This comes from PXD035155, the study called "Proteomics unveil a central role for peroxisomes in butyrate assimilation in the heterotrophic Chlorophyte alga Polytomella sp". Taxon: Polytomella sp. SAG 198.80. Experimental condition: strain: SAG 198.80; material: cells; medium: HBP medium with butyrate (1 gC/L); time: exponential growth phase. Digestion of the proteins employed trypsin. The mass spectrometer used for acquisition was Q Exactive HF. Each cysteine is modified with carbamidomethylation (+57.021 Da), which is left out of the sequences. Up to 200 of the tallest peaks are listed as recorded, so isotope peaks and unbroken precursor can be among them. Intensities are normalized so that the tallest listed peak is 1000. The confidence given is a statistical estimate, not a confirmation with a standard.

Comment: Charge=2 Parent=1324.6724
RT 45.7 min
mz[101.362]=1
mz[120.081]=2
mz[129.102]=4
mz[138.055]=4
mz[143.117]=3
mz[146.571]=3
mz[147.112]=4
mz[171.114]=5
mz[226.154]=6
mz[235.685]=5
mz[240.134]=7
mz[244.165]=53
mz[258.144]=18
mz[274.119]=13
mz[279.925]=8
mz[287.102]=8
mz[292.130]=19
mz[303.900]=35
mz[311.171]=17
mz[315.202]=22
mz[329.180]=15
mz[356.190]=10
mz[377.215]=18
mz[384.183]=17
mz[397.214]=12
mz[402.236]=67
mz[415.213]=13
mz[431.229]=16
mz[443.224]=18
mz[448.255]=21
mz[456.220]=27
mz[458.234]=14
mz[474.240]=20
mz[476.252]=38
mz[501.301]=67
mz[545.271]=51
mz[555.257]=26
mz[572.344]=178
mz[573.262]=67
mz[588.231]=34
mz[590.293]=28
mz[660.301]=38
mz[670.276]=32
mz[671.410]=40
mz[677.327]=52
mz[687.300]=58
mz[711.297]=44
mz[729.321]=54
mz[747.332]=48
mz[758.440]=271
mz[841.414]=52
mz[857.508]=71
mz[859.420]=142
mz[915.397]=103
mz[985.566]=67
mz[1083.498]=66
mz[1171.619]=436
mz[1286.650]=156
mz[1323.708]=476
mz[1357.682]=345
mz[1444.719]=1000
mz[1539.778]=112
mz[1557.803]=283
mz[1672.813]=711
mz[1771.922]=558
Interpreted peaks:
147.112: y1+ +K
244.165: y2+ +P
315.202: y3+ +A
402.236: y4+ +S
501.301: y5+ +V
572.344: y6+ +A
671.410: y7+ +V
758.440: y8+ +S
857.508: y9+ +V
985.566: y10+ +Q
1171.619: y12+ +GE
1286.650: y13+ +D
1357.682: y14+ +A
1444.719: y15+ +S
1557.803: y16+ +I
1672.813: y17+ +D
1771.922: y18+ +V
292.130: b3+ +FSG
476.252: b5+ +LA
590.293: b6+ +N
677.327: b7+ +S
129.102: y1-H2O+
226.154: y2-H2O+
1539.778: y16-H2O+
274.119: b3-H2O+
458.234: b5-H2O+
573.262: b6-NH3+
660.301: b7-NH3+
747.332: b8-NH3+
859.420: b9-H2O+
448.255: a5+
143.117: internal GL-CO
171.114: internal GL
240.134: internal SGL-H2O
258.144: internal SGL
329.180: internal SGLA
356.190: internal GLAN
120.081: immonium F
Peptide matches:
  FSGLANSSIVDISADGEQVSVAVSAPK	99%
Calculated monoisotopic mass: 2647.3341 Da
Mass error: -1.5 ppm
Matched intensity: 80%
Backbone bonds with an ion: 21 of 26
From protein: Ribosomal eL28/Mak16 domain-containing protein (PPAR00522_LOCUS1073, A0A7S0UR37)
Location: 42-68
Residues the ladder does not order: F1-G3, L4-A5, S8-I9, G16-E17